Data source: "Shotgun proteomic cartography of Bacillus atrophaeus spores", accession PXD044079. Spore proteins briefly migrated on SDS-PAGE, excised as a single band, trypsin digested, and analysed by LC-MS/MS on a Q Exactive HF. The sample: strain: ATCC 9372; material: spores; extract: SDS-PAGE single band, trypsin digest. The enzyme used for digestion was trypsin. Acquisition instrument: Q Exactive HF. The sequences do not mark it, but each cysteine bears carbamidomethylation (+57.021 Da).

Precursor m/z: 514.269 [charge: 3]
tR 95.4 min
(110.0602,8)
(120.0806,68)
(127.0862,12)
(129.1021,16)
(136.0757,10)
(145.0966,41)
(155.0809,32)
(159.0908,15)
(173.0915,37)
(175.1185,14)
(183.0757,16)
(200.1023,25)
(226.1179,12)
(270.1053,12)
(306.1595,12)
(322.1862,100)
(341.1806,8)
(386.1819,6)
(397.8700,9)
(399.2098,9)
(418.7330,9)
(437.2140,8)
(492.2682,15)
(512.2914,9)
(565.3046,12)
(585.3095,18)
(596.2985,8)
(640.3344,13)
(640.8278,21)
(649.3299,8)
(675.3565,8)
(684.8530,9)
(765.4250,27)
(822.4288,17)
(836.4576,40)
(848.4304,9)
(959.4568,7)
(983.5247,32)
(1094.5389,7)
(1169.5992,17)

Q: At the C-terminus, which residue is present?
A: Arginine (R).

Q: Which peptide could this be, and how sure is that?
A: ATAQWFASIKDFR, 0.99

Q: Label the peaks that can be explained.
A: y2 at 322.19; Imm-F at 120.08; a2 at 145.10; y7 at 836.46; b2 at 173.09; y8 at 983.52; b2-H2O at 155.08; y6 at 765.43; int. AQ at 200.10; y10-NH3²⁺ at 640.83; y9²⁺ at 585.31; y9 at 1169.60; Imm-W at 159.09; y8²⁺ at 492.27; y1 at 175.12; y10-H2O²⁺ at 640.33; b3-H2O at 226.12; y4 at 565.30; y11²⁺ at 684.85; y7²⁺ at 418.73; y3 at 437.21; y10²⁺ at 649.33; b9-NH3 at 959.46; int. AQW at 386.18

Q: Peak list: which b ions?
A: b2.

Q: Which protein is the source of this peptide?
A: Isoleucine--tRNA ligase (ileS, A0ABM5LW45), residues 407 to 419.

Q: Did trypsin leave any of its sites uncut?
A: 1: after K10.